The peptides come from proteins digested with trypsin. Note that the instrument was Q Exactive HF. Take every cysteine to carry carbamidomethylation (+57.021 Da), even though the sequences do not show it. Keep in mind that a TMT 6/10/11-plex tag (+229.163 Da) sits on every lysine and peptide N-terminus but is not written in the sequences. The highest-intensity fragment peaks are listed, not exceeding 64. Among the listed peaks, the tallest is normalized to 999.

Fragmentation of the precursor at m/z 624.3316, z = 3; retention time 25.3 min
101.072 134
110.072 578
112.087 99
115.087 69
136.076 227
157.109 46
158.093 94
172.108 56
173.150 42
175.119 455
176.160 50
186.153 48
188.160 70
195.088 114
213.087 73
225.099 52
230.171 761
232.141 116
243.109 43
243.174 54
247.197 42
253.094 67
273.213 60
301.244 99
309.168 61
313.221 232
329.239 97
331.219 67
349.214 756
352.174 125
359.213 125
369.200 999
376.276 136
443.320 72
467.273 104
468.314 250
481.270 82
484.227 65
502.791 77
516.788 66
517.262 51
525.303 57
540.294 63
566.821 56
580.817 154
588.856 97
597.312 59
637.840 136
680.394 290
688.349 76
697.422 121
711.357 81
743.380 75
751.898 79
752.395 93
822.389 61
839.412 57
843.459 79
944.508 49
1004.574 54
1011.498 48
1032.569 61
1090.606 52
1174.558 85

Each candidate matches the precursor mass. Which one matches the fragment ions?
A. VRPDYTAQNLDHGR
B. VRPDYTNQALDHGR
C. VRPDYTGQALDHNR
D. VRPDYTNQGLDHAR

A fits best. The number of matched b and y ions is 19 for A, 14 for B, 8 for C and 8 for D.

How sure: 0.99
Peak assignments:
175.119 y1
232.141 y2
369.200 y3
484.227 y4
597.312 y5
711.357 y6
839.412 y7
1011.498 y9
1174.558 y10
329.239 b1
243.174 b2^2+
697.422 b4
349.214 b4^2+
481.270 b6^2+
1032.569 b7
516.788 b7^2+
580.817 b8^2+
637.840 b9^2+
751.898 b11^2+
157.109 y1-H2O
158.093 y1-NH3
352.174 y3-NH3
822.389 y7-NH3
468.314 b2-NH3
680.394 b4-NH3
843.459 b5-NH3
944.508 b6-NH3
743.380 b11-NH3^2+
301.244 a1
1004.574 a7
195.088 internal HG
213.087 internal PD
225.099 internal DH-CO
243.109 internal QN
253.094 internal DH
101.072 immonium Q
110.072 immonium H
112.087 immonium R-NH3
136.076 immonium Y
230.171 intact tag
752.395 b11^2+ isotope